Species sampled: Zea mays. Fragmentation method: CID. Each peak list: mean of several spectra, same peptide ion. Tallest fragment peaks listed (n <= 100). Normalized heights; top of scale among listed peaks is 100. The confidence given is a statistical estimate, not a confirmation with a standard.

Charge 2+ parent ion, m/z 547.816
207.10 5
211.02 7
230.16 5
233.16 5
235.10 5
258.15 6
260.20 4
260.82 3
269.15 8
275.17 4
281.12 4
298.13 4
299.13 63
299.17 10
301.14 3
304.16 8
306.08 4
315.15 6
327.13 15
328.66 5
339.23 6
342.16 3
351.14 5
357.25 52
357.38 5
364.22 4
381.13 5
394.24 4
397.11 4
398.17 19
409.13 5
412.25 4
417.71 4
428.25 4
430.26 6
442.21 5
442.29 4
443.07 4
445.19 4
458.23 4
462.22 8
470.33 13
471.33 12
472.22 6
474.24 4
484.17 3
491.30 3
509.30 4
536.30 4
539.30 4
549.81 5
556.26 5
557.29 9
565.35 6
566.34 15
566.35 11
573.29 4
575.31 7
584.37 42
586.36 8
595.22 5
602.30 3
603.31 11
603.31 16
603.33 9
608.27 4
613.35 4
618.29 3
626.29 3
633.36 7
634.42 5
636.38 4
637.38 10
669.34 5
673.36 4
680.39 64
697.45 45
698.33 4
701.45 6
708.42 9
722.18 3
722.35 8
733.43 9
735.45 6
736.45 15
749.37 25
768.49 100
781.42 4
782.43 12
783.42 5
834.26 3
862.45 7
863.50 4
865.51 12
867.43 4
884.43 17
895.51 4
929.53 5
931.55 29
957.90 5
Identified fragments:
  768.49 y7
  299.13 a2
  357.25 y3
  697.45 y6
  584.37 y5
  931.55 y8
  398.17 b3
  327.13 b2
  470.33 y4
  299.17 internal AIN
  339.23 y3-H2O
  412.25 internal AINI
  539.30 precursor-NH3 2+
  260.20 y2
  608.27 b5-NH3
Interpretation: YYAINIPLK
Assignment confidence: 99%
Molecular formula: C54H83N11O13 | Theoretical neutral mass: 1093.6172 Da